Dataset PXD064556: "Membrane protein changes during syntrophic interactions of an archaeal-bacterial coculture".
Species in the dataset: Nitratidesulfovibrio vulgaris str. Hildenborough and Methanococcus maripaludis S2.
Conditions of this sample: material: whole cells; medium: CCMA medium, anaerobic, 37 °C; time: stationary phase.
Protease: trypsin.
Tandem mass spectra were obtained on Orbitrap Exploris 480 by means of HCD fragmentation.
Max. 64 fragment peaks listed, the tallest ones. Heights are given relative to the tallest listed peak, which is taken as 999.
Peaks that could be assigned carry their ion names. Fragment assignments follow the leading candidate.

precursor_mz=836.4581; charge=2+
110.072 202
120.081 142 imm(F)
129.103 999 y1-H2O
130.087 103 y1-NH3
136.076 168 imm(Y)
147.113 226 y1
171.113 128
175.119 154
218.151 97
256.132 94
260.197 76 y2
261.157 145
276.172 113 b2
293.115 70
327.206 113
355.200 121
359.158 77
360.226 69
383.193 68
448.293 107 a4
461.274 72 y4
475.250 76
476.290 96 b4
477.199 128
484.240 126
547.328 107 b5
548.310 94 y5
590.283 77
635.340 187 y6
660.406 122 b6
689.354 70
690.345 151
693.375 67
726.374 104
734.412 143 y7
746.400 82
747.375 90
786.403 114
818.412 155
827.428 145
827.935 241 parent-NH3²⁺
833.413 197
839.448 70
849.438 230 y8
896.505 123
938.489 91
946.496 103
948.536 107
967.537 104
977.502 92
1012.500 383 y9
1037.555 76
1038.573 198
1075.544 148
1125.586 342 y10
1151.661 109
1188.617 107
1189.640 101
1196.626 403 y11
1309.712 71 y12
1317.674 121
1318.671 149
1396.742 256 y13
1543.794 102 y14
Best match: KFSIALYDVSSSNLK
Match probability: 99%
PTMs: none | Molecular formula: C76H122N18O24 | Share of listed intensity explained: 51% | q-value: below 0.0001 | Protein match: DNA polymerase sliding clamp (pcn, Q6LWJ8) | Protein positions: 108-122 | Organism: Methanococcus maripaludis | Precursor neutral mass: 1670.902 Da | Residues the ladder does not order: S12-N13